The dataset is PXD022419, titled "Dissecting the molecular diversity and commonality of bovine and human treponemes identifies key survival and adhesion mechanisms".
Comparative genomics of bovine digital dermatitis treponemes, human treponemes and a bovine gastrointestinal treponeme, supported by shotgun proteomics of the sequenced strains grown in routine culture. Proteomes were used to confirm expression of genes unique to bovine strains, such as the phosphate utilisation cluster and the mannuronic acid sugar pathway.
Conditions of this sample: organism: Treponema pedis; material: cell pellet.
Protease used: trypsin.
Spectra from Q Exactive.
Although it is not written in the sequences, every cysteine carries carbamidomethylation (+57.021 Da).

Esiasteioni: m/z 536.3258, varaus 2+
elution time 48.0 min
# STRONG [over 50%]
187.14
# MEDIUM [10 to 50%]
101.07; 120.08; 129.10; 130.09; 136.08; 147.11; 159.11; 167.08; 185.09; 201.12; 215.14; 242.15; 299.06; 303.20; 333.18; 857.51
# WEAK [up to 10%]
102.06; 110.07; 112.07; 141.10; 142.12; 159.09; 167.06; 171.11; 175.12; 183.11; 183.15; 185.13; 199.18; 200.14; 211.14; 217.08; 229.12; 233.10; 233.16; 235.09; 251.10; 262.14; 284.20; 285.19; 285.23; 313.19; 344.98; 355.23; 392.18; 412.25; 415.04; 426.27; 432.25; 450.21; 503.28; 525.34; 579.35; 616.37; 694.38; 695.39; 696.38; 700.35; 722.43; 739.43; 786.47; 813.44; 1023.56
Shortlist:
#1 TLAGIIAVADK (99%)
Modifications: none | Chemical formula: C48H86N12O15 | Theoretical neutral mass: 1070.6336 Da | Precursor error: +3.3 ppm | Matched intensity: 43% | Backbone bonds with an ion: 8 of 10 | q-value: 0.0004 | From protein: P-type Cu(2+) transporter (TPE_0417, S5ZY36) | Location: 576-586 | Observed mass: 1070.637 Da
Ion assignments: 129.10 y1-H2O; 130.09 y1-NH3; 147.11 y1; 187.14 a2; 215.14 b2; 242.15 int(LAG); 262.14 y2; 284.20 int(GII); 333.18 y3; 355.23 int(LAGI); 432.25 y4; 503.28 y5; 616.37 y6; 786.47 y8; 857.51 y9